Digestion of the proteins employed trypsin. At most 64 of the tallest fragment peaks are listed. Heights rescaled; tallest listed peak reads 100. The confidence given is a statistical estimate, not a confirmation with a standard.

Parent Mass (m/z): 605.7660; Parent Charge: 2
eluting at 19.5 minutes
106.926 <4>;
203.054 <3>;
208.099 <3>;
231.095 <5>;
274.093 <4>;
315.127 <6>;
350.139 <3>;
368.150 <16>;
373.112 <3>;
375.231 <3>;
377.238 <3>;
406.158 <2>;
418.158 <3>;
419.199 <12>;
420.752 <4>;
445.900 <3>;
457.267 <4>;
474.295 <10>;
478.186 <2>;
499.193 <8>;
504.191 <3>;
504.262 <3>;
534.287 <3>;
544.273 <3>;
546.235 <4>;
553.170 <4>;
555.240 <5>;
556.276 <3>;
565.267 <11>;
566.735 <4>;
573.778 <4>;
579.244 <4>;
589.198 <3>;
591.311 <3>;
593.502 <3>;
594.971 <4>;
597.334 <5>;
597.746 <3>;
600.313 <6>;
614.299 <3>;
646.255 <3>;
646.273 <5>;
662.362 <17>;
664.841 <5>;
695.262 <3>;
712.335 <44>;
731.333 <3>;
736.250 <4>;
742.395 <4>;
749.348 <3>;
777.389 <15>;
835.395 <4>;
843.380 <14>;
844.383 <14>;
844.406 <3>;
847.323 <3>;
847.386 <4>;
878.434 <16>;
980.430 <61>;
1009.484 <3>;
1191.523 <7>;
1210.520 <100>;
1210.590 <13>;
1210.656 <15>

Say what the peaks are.
y5 565.267
y6 +F 712.335
y7 +M 843.380
y8 +H 980.430
y9^2 +E 555.240
b2 +TE 231.095
b3 +H 368.150
b4 +M 499.193
b5 +F 646.255
y9-H2O^2 546.235
b3-H2O 350.139
precursor 1210.520
y7 13C 844.383

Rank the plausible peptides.
TEHMFFGEGR - confident

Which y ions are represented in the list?
y5, y6, y7, y8 and y9.

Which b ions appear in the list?
b2, b3, b4 and b5.

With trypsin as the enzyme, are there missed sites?
No site was missed.

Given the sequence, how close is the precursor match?
Calculated m/z: 605.7691; error: -5.2 ppm.